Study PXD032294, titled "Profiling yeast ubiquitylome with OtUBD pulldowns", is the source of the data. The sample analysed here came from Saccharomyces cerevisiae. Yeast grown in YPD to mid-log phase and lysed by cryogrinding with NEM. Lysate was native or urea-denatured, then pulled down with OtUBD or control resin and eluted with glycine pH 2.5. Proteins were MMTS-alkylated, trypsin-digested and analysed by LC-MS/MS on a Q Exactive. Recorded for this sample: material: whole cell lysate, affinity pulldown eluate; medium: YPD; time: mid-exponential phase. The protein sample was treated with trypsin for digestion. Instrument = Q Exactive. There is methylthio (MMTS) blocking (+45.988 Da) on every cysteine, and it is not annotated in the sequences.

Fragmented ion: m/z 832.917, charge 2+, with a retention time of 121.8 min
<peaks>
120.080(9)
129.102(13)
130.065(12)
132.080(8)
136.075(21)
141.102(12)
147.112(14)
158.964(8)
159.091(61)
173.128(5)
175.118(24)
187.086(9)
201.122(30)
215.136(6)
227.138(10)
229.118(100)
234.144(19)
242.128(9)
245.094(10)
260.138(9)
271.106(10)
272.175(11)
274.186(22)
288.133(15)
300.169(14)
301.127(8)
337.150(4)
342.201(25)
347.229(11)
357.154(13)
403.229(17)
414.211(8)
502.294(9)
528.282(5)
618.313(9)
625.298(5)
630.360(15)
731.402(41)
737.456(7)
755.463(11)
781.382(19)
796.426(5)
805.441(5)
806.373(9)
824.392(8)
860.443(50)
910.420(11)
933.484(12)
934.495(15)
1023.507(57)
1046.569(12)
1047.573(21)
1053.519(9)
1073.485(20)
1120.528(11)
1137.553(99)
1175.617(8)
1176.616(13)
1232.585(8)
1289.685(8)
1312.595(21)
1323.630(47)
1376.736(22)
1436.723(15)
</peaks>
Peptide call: VELWNYETQVEVR 0.50 / VEIWNYETQVEVR 0.50
Marked peaks, taking the likeliest candidate: 229.118 [b2] | 1137.553 [y9] | 159.091 [immonium W] | 1023.507 [y8] | 860.443 [y7] | 1323.630 [y10] | 731.402 [y6] | 201.122 [a2] | 342.201 [b3] | 175.118 [y1] | 274.186 [y2] | 136.075 [immonium Y] | 403.229 [y3] | 1436.723 [y11] | 630.360 [y5] | 300.169 [LW internal] | 272.175 [LW-28 internal] | 1120.528 [y9-17] | 502.294 [y4] | 414.211 [LWN internal] | 301.127 [WN internal] | 625.298 [b5-17] | 528.282 [b4]
Probably co-isolated: SRPLNVEEEEEIYEYSNELR (3+), giving 781.382 [y6] | 796.426 [b7] | 910.420 [y7] | 1073.485 [y8] | 1312.595 [b11]